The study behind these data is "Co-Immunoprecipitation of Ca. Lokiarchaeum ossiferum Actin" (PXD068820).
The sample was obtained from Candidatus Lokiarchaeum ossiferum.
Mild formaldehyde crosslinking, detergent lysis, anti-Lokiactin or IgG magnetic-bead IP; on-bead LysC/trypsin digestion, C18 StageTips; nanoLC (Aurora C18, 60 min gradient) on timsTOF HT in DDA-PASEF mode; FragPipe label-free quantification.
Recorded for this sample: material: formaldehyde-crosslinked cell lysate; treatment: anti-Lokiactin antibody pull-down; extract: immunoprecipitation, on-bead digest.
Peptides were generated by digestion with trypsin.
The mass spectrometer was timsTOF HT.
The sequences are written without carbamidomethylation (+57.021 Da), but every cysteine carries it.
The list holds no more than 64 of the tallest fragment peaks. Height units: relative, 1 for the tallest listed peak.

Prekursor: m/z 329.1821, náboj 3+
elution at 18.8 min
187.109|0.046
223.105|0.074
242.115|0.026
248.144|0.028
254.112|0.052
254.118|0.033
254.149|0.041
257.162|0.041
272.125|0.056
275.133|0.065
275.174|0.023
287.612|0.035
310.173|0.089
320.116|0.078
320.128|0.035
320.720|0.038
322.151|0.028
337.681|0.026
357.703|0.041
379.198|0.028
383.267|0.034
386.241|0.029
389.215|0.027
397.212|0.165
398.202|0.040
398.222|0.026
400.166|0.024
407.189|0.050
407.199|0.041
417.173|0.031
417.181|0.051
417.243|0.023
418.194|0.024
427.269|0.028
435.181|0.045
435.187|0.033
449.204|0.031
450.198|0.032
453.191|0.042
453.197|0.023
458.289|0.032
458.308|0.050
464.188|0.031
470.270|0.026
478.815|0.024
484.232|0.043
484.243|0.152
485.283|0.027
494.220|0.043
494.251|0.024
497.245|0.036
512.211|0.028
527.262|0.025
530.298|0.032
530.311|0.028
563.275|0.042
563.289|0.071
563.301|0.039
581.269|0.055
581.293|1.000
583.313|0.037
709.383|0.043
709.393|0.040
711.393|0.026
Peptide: LYKPSSYK, 99%
Modifications: none
Elemental formula: C47H72N10O13
Theoretical neutral mass: 984.5280 Da
Backbone bonds with an ion: 5 of 7
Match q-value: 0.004
Measured neutral mass: 984.524 Da
Order not shown by the fragments: L1-Y2, Y7-K8
Interpreted peaks: 254.112 is int PSS-H2O | 272.125 is int PSS | 310.173 is y2 | 379.198 is y3-H2O | 397.212 is y3 | 435.187 is int PSSY | 484.243 is y4 | 485.283 is b4-NH3 | 563.289 is y5-H2O | 581.293 is y5 | 709.383 is y6